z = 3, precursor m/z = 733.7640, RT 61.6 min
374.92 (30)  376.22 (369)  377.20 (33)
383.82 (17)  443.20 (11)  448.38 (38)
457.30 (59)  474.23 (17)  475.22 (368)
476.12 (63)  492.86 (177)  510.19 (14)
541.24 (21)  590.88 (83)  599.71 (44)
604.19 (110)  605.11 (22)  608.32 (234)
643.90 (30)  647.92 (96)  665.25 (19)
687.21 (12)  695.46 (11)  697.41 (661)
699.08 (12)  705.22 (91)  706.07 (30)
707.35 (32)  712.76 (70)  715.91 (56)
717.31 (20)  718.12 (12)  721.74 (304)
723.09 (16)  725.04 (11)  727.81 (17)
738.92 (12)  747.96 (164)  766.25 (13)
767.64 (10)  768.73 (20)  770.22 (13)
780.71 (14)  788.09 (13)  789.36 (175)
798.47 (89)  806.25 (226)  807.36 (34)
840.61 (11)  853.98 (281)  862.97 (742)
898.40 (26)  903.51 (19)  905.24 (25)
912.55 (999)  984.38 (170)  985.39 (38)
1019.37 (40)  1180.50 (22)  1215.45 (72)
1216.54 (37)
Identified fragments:
  912.55 b16^2
  862.97 b15^2
  697.41 b12^2
  376.22 y1
  475.22 y2
  853.98 b15-18^2
  608.32 y9^2
  806.25 y5
  492.86 b8^2
  789.36 b14-18^2 or y5-17
  984.38 b8
  747.96 b13^2
  604.19 y3
  647.92 b11^2
  705.22 y4
  798.47 b14^2
  590.88 b10^2
  1215.45 y9
  476.12 y2 isotope
  1019.37 y7
  985.39 b8 isotope
  1216.54 y9 isotope
  807.36 y5 isotope
  377.20 y1 isotope
  706.07 y4 isotope
  643.90 y10^2
  905.24 y6
  1180.50 b10
  605.11 y3 isotope
  541.24 b9^2
Peptide call: [TMT6plex]-PGMVVTVAPVNVTTEVK[TMT6plex] (confidence 99%)
Modified residues: a TMT 6/10/11-plex tag on the N-terminus and a TMT 6/10/11-plex tag on K17 | Formula: C93[13C]8H173N21[15N]2O28S | Backbone bonds with an ion: 10 of 16 | Protein: Elongation factor 1-alpha (Eef1a1, Q3UZQ3)

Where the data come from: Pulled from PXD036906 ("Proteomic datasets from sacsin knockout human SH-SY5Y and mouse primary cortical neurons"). This sample is of Mus musculus origin. For digestion, trypsin was used. Acquired with CID fragmentation. Low-resolution MS/MS; allow 0.5 m/z on fragment masses.